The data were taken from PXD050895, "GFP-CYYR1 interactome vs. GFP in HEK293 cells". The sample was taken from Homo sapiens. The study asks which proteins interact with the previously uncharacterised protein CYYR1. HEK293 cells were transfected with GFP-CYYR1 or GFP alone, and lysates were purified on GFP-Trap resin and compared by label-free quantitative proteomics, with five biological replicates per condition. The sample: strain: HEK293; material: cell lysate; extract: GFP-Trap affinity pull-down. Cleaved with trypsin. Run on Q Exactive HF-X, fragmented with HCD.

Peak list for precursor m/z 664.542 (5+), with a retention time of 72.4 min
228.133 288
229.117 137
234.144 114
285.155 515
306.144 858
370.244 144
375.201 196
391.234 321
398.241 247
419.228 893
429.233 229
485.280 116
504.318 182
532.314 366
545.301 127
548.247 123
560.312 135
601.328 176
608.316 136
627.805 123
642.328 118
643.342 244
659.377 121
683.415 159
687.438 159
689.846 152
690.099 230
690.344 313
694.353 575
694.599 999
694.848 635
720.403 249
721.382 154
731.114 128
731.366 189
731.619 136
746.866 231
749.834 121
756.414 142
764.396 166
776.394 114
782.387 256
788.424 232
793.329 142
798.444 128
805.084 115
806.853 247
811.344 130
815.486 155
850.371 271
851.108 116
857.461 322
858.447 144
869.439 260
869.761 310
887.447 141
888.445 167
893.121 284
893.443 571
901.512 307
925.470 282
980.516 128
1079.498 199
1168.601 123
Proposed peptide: AVNLFPAGTNSRWEVIANYMNIHSSSGVKR, fairly confident
Mods: none; Formula: C146H228N44O43S; Matched intensity: 23%; Bond coverage: 11 of 29; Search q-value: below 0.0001; Source protein: DnaJ homolog subfamily C member 2 (DNAJC2, Q99543); Protein's organism: Homo sapiens; Precursor neutral mass: 3317.674 Da
Peak annotations:
228.133 288 unknown
229.117 137 unknown
234.144 114 unknown
285.155 515 b3
306.144 858 unknown
370.244 144 a4
375.201 196 int(NLF)
391.234 321 unknown
398.241 247 b4
419.228 893 unknown
429.233 229 y8^2+
485.280 116 unknown
504.318 182 unknown
532.314 366 unknown
545.301 127 b5
548.247 123 unknown
560.312 135 unknown
601.328 176 unknown
608.316 136 y11^2+
627.805 123 unknown
642.328 118 unknown
643.342 244 unknown
659.377 121 unknown
683.415 159 unknown
687.438 159 unknown
689.846 152 y12^2+
690.099 230 unknown
690.344 313 unknown
694.353 575 unknown
694.599 999 unknown
694.848 635 unknown
720.403 249 y7
721.382 154 unknown
731.114 128 unknown
731.366 189 unknown
731.619 136 unknown
746.866 231 y13^2+
749.834 121 unknown
756.414 142 unknown
764.396 166 unknown
776.394 114 unknown
782.387 256 y14^2+
788.424 232 unknown
793.329 142 unknown
798.444 128 unknown
805.084 115 unknown
806.853 247 unknown
811.344 130 unknown
815.486 155 unknown
850.371 271 unknown
851.108 116 unknown
857.461 322 y8
858.447 144 unknown
869.439 260 y23^3+
869.761 310 unknown
887.447 141 unknown
888.445 167 unknown
893.121 284 y24^3+
893.443 571 unknown
901.512 307 unknown
925.470 282 y25^3+
980.516 128 unknown
1079.498 199 unknown
1168.601 123 unknown